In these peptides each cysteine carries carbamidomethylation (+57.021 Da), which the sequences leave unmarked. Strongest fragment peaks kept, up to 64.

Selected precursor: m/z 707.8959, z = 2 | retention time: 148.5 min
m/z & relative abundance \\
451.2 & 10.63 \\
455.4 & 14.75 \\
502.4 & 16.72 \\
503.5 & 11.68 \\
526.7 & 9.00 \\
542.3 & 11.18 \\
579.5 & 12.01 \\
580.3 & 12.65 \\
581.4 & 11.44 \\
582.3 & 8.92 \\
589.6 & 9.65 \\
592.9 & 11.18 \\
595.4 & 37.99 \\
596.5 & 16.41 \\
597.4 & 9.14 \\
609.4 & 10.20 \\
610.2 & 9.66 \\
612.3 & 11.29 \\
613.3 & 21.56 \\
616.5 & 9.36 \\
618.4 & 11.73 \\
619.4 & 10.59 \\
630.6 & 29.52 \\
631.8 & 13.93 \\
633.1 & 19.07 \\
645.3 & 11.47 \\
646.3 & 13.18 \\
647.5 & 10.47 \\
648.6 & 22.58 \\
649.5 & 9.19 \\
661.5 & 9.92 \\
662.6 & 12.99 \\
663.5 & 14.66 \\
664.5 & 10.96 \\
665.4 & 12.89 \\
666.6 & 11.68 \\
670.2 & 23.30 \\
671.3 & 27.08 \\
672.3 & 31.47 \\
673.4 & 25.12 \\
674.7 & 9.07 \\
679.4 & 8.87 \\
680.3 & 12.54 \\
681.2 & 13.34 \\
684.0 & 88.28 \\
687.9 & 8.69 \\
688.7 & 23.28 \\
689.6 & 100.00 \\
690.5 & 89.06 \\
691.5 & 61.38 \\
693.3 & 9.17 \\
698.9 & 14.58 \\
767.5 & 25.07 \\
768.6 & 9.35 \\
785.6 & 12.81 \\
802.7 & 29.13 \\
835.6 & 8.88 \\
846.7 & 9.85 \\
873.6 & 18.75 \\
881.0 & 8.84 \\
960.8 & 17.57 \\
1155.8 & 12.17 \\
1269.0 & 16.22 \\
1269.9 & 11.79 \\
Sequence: [Formyl]-IAELSATAQEIIK
Estimated probability: 85%
Other contenders: other, probability 15%
PTMs: formylation on the N-terminus
Molecular formula: C62H107N15O22
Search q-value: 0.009
Source protein: Apolipoprotein B-100 (APOB, P04114)
Residues: 4466-4478
Organism: Homo sapiens
Precursor neutral mass: 1413.777 Da
Residues the ladder does not order: I1-L4, T7-A8, E10-I11
Marked peaks: b4 (455.4); y4 (502.4); b5 (542.3); b6-H2O (595.4); b6-H2O 13C (596.5); b6 (613.3); y5 (630.6); y5 13C (631.8); prec-H2O++ (698.9); b8-H2O (767.5); b8-H2O 13C (768.6); b8 or y7-NH3 (785.6); y7 (802.7); y8 (873.6); y9 (960.8); b11 (1155.8); b12 (1269.0); b12 13C (1269.9)

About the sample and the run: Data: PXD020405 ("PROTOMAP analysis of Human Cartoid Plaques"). In terms of species, the sample is from Homo sapiens. enzyme=trypsin. Fragmented by CID. The fragment scans are low resolution (about ±0.5 m/z).